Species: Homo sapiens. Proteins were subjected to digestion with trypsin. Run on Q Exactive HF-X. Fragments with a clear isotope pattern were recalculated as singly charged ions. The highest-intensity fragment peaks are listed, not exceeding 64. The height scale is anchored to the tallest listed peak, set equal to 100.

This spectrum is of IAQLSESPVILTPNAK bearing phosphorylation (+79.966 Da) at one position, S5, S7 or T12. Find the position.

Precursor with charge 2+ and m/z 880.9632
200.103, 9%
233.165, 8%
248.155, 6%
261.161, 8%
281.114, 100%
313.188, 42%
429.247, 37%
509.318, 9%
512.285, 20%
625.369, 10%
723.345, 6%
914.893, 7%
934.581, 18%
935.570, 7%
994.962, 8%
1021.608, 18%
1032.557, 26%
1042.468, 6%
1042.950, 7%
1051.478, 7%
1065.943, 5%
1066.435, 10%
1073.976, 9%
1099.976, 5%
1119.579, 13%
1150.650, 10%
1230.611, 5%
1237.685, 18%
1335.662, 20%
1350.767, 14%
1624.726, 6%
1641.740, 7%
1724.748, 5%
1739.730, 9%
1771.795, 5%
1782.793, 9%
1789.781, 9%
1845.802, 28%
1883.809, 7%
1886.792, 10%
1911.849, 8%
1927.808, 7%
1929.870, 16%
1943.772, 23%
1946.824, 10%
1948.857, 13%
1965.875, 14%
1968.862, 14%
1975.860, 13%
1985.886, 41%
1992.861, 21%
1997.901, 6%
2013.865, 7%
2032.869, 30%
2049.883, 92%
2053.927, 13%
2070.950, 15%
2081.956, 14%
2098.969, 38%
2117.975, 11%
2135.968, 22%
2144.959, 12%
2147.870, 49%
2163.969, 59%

When tested against y_6 at 723.345 and y_9 at 1032.557, the placement at T12 holds and the placement at S7 does not. Fits T12, not S5: y_6 at 723.345, y_9 at 1032.557 and y_10 at 1119.579. The modification sits at T12, so the peptide is IAQLSESPVILT[+79.9663]PNAK.

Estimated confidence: 0.99
Identified fragments: 313.188 [b_3] | 429.247 [y_4] | 512.285 [y_5-98] | 625.369 [y_6-98] | 723.345 [y_6] | 934.581 [y_9-98] | 1021.608 [y_10-98] | 1032.557 [y_9] | 1119.579 [y_10] | 1150.650 [y_11-98] | 1230.611 [y_11-18] | 1237.685 [y_12-98] | 1335.662 [y_12] | 1350.767 [y_13-98]